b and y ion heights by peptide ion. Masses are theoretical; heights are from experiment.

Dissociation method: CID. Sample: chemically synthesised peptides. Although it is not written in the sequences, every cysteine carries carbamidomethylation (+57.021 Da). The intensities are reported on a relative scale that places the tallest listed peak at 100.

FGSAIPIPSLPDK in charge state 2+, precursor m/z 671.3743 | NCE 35
359.193 3 y3
363.166 5 b4
476.250 34 b5
573.303 2 b6
656.361 9 y6
686.387 4 b7
866.498 100 y8
979.582 4 y9
983.556 4 b10

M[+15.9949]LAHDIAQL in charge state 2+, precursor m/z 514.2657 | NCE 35
260.160 5 y2
331.198 3 y3
349.171 1 b6^2
384.689 10 b7^2
440.748 2 y8^2
448.718 100 b8^2
697.334 12 b6
767.405 1 y7
768.371 19 b7
896.429 8 b8

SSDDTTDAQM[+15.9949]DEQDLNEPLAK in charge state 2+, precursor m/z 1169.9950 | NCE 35
405.125 5 b4
428.287 100 y4
506.173 8 b5
557.329 32 y5
607.221 7 b6
636.309 2 y11^2
671.372 61 y6
722.247 26 b7
773.856 2 y13^2
784.456 54 y7
793.285 22 b8
809.375 3 y14^2
866.888 4 y15^2
899.483 71 y8
917.412 13 y16^2
921.343 32 b9
967.936 29 y17^2
1025.449 13 y18^2
1027.542 44 y9
1068.379 21 b10
1082.963 14 y19^2
1126.479 4 y20^2
1156.584 41 y10
1183.406 6 b11
1271.611 69 y11
1312.448 17 b12
1418.647 90 y12
1440.507 18 b13
1546.705 54 y13
1555.534 30 b14
1617.742 65 y14
1668.618 26 b15
1732.769 40 y15
1782.661 21 b16
1833.817 14 y16
1911.703 50 b17

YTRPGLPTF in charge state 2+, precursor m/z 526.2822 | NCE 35
166.086 4 y1
265.118 4 b2
267.134 3 y2
364.187 68 y3
393.219 11 b7^2
421.219 22 b3
443.743 29 b8^2
575.294 1 b5
631.345 18 y6
688.378 100 b6
787.446 11 y7
886.478 12 b8
888.494 1 y8

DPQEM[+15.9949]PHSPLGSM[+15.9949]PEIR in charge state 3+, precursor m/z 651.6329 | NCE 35
213.087 6 b2
257.653 11 y4^2
288.203 29 y2
331.171 5 y5^2
341.146 11 b3
374.687 6 y6^2
403.197 5 y7^2
417.246 5 y3
426.171 8 b7^2
459.739 5 y8^2
469.687 17 b8^2
470.188 46 b4
508.266 86 y9^2
514.298 83 y4
518.214 6 b9^2
551.782 32 y10^2
603.266 16 b11^2
617.224 56 b5
620.311 68 y11^2
661.334 19 y5
668.838 100 y12^2
714.276 5 b6
720.300 24 b13^2
742.355 79 y13^2
748.366 14 y6
768.827 3 b14^2
805.387 54 y7
806.877 92 y14^2
833.348 25 b15^2
851.335 11 b7
870.906 57 y15^2
889.890 5 b16^2
918.471 8 y8
919.432 10 y16^2
938.367 21 b8
1015.524 38 y9
1102.556 11 y10
1148.504 3 b10